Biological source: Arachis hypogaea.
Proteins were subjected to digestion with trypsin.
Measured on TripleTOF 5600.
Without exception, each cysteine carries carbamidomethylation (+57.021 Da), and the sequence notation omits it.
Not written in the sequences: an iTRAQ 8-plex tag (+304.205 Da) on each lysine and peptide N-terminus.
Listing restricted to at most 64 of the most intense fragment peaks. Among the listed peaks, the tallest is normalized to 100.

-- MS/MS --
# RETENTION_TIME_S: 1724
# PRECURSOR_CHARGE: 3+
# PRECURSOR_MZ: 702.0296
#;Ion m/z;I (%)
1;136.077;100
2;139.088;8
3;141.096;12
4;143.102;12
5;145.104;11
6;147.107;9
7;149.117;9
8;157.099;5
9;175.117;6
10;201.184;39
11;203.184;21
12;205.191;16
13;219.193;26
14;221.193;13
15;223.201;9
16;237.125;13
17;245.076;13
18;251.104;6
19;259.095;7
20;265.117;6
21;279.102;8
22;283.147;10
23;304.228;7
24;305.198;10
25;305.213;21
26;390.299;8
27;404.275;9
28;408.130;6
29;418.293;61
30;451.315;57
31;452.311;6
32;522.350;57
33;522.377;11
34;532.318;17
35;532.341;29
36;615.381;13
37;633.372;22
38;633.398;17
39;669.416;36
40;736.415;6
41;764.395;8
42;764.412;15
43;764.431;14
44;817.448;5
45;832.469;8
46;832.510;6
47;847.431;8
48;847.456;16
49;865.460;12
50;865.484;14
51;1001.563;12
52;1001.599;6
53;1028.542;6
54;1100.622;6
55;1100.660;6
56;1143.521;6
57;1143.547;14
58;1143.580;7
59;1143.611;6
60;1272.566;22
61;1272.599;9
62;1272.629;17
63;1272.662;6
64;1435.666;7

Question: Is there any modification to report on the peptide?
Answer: No, there is none to report.

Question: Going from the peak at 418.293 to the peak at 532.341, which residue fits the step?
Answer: The two peaks differ by 114.048; this matches asparagine (N), residue mass 114.043.

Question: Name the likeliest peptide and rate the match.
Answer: INTMTYDEYFAK
Confidence: confident, 99%
Next best: n/a

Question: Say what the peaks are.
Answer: 136.077 is Y immonium; 237.125 is TY-CO internal; 245.076 is DE internal; 265.117 is TY internal; 305.213 is tag ion; 390.299 is a1; 418.293 is b1; 451.315 is y1; 522.350 is y2; 532.341 is b2; 615.381 is b3-H2O; 633.398 is b3; 669.416 is y3; 764.431 is b4; 847.456 is b5-H2O; 865.484 is b5; 1028.542 is b6; 1143.580 is b7; 1272.599 is b8; 1435.666 is b9